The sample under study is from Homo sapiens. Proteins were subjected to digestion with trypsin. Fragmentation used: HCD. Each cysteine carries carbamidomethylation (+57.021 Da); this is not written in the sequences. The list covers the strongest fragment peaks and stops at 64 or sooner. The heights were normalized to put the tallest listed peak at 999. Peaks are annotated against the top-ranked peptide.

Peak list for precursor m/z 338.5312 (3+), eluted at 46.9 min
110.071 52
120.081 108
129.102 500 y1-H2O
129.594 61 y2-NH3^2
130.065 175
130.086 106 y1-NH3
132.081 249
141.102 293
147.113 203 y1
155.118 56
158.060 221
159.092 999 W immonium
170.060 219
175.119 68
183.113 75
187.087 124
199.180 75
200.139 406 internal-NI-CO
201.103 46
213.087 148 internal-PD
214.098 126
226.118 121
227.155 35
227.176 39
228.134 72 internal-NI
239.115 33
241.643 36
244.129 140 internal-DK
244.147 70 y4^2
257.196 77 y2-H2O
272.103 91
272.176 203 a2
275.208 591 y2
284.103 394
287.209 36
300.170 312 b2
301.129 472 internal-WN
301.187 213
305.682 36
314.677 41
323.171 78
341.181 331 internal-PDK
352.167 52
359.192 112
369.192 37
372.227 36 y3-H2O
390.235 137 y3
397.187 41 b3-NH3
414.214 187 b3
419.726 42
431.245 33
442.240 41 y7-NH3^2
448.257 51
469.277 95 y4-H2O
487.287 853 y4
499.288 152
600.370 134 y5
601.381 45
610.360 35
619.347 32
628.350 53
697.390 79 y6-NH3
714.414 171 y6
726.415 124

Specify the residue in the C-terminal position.
Lysine, symbol K.

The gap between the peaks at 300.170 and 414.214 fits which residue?
A difference of 114.044 is observed; it matches asparagine (N), residue mass 114.043.

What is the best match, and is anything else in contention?
- LWNIPDKK | 0.99

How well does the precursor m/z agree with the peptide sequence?
Using the theoretical m/z of 338.5308, one obtains an error of +1.2 ppm.

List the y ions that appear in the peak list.
y1, y2, y3, y4, y5 and y6.